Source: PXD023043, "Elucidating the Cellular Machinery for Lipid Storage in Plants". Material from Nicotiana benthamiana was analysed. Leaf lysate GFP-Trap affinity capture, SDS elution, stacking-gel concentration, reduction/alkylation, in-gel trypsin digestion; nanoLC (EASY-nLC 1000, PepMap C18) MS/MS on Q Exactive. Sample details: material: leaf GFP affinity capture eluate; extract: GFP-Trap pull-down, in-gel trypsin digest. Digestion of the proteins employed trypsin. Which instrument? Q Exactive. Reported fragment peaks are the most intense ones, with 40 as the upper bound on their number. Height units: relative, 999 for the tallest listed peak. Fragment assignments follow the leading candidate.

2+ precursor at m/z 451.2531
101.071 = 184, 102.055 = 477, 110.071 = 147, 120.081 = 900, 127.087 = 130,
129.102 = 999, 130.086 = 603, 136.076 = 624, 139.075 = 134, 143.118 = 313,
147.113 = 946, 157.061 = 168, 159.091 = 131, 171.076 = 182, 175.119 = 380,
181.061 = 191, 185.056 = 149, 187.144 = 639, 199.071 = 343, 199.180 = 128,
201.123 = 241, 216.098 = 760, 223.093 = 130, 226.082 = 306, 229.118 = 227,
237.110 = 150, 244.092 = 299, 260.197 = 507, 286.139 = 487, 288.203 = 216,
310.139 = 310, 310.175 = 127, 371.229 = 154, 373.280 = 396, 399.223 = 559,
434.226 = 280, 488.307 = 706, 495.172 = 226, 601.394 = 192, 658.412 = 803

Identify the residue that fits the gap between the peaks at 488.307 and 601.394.
It works out to 113.087, which fits leucine or isoleucine (L/I) (residue mass 113.084).

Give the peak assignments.
129.102: y1-H2O, 147.113: y1, 658.412: y6, 216.098: a2, 488.307: y4, 130.086: y1-NH3, 399.223: internal GIDL, 260.197: y2, 286.139: internal GID, 102.055: E immonium, 373.280: y3, 226.082: b2-H2O, 244.092: b2, 601.394: y5

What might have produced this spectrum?
NEGIDLLK - very high

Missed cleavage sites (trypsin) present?
Zero.